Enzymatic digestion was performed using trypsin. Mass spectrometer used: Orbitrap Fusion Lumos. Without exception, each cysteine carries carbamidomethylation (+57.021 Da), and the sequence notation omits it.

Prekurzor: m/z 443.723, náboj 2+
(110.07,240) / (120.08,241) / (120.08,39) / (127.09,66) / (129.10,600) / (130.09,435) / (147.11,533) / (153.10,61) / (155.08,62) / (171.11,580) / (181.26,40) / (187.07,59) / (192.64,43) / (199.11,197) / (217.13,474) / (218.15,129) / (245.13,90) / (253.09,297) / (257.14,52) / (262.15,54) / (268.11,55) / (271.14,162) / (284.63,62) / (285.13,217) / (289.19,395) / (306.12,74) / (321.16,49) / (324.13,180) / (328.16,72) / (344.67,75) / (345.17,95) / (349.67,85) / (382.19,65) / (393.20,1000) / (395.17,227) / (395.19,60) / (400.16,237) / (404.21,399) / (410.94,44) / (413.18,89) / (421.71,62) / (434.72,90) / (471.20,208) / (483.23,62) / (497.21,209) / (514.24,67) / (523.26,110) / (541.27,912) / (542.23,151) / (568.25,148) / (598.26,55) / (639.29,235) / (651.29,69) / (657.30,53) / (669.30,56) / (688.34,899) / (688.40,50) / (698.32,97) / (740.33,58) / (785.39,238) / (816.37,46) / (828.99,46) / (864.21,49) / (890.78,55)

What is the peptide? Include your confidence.
TPFHDAAK (confidence 0.99)

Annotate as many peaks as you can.
147.11 -> y1 +K; 218.15 -> y2 +A; 289.19 -> y3 +A; 404.21 -> y4 +D; 541.27 -> y5 +H; 271.14 -> y5^2+; 688.34 -> y6 +F; 344.67 -> y6^2+; 785.39 -> y7 +P; 393.20 -> y7^2+; 199.11 -> b2 +TP; 483.23 -> b4 +FH; 598.26 -> b5 +D; 669.30 -> b6 +A; 129.10 -> y1-H2O; 130.09 -> y1-NH3; 523.26 -> y5-H2O; 328.16 -> b3-H2O; 651.29 -> b6-H2O; 171.11 -> a2; 434.72 -> precursor-H2O^2+; 187.07 -> DA internal; 217.13 -> PF-CO internal; 245.13 -> PF internal; 253.09 -> HD internal; 257.14 -> FH-CO internal; 285.13 -> FH internal; 324.13 -> HDA internal; 382.19 -> PFH internal; 395.17 -> HDAA internal; 400.16 -> FHD internal; 471.20 -> FHDA internal; 497.21 -> PFHD internal; 568.25 -> PFHDA internal; 639.29 -> PFHDAA internal; 110.07 -> imm H; 120.08 -> imm F

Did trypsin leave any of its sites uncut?
None present.